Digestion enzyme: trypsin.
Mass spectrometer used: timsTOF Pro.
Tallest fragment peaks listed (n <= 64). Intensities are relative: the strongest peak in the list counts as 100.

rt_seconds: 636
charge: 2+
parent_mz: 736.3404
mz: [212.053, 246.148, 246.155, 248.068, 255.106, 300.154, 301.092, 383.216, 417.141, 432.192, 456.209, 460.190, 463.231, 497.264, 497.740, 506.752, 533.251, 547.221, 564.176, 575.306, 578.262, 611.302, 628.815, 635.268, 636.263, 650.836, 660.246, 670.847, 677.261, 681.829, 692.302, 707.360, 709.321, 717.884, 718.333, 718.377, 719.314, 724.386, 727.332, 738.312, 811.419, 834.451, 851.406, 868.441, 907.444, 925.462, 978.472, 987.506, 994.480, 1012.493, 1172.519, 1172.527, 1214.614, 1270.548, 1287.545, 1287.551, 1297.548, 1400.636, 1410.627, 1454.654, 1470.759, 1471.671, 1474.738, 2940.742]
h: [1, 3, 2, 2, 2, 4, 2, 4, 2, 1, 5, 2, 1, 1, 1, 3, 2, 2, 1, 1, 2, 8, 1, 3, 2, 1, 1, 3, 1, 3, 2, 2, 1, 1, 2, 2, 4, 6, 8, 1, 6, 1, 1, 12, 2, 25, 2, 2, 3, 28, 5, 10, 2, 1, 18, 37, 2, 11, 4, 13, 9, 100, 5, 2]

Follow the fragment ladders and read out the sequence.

Taking the precursor at m/z 736.3404 with its charge of 2+, we get a neutral mass of 1470.666 Da.

y series, reading in from the C-terminus, initial value water plus a proton (19.018):
y2 246.155: +227.137 = a gap that could be A + R, or L/I + N, or Q + V
y3 383.216: +137.061 = H
y4 497.264: +114.048 = N
y5 611.302: +114.038 = N
y6 724.386: +113.084 = L/I
y7 811.419: +87.033 = S
y8 868.441: +57.022 = G
y9 925.462: +57.021 = G
y10 1012.493: +87.031 = S
y11 1172.519: +160.026 = C(+57.02)
y12 1287.551: +115.032 = D
y13 1400.636: +113.085 = L/I
Mass difference, last y ion to MH+: 71.04 = A

Here is the b series, read from the N-terminus and starting from a proton (1.007):
b 300.154: +299.147 = a gap that could be L/I + W
b 460.190: +160.036 = C(+57.02)
b 547.221: +87.031 = S
b 1297.548: +750.327 = residues not identified by this step
Last b ion to MH+ minus water: 156.11 = R

b 1297.548 plus y 246.155 differs from the neutral mass plus two protons by 71.02 = A

Match: AIDC[Carbamidomethyl]SGGSLNNHAR, calculated mass 1470.663 Da. The steps do not tell L from I, so the letters chosen there are not shown by the ladders.

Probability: 0.99
Peak identities: 246.155 -> y(2) | 248.068 -> C[Carbamidomethyl]S internal | 300.154 -> b(3) | 383.216 -> y(3) | 432.192 -> a(4) | 460.190 -> b(4) | 463.231 -> y(9)(2+) | 497.264 -> y(4) | 497.740 -> y(10)-18(2+) | 506.752 -> y(10)(2+) | 547.221 -> b(5) | 611.302 -> y(5) | 635.268 -> y(12)-18(2+) | 692.302 -> y(13)-17(2+) | 707.360 -> y(6)-17 | 724.386 -> y(6) | 727.332 -> p-18(2+) | 811.419 -> y(7) | 851.406 -> y(8)-17 | 868.441 -> y(8) | 907.444 -> y(9)-18 | 925.462 -> y(9) | 994.480 -> y(10)-18 | 1012.493 -> y(10) | 1172.519 -> y(11) | 1287.551 -> y(12) | 1297.548 -> b(13) | 1400.636 -> y(13) | 1471.671 -> p